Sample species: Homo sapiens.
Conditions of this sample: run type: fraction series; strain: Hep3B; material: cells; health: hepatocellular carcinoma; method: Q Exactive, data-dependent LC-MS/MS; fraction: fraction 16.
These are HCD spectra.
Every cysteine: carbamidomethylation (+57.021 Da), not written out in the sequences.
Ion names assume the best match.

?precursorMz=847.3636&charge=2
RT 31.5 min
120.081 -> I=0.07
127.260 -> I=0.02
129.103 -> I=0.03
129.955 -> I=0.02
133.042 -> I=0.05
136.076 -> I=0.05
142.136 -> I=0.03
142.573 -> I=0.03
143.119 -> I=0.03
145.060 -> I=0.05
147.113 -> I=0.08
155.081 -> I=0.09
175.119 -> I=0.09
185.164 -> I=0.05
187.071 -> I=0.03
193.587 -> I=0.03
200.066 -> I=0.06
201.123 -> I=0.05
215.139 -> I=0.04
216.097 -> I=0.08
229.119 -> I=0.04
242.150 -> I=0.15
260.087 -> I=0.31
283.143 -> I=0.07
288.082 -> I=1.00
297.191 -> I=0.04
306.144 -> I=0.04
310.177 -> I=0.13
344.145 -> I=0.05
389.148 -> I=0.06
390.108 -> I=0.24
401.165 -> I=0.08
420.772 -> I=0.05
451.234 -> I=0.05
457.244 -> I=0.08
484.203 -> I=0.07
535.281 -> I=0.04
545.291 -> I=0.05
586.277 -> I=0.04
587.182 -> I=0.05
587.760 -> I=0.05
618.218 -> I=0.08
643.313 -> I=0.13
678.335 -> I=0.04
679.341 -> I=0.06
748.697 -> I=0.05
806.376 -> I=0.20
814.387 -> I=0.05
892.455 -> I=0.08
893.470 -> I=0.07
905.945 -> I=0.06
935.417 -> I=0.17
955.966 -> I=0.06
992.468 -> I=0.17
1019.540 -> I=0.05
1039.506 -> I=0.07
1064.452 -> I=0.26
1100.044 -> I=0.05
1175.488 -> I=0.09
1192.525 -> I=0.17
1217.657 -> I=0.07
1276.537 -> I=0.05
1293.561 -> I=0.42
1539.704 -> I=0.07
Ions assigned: 147.11 = y1 | 310.18 = y2 | 457.24 = y3 | 586.28 = y4 | 643.31 = y5 | 806.38 = y6 | 935.42 = y7 | 1064.45 = y8 | 1192.53 = y9 | 1293.56 = y10 | 288.08 = b2 | 401.17 = b3 | 129.10 = y1-H2O | 1175.49 = y9-NH3 | 587.76 = y9-H2O++ | 1276.54 = y10-NH3 | 484.20 = b4-H2O | 145.06 = a1 | 260.09 = a2 | 187.07 = int. GE | 201.12 = int. DI-CO | 215.14 = int. IT | 229.12 = int. DI | 120.08 = imm(F) | 136.08 = imm(Y)
Sequence: (carb)-EDITQEEYGEFYK
Conf.: near certain, 99%
Mods: carbamylation on the N-terminus
Elemental formula: C75H104N16O29
Bonds covered: 11 of 12
Precursor neutral mass: 1692.713 Da
Order not shown by the fragments: E1-D2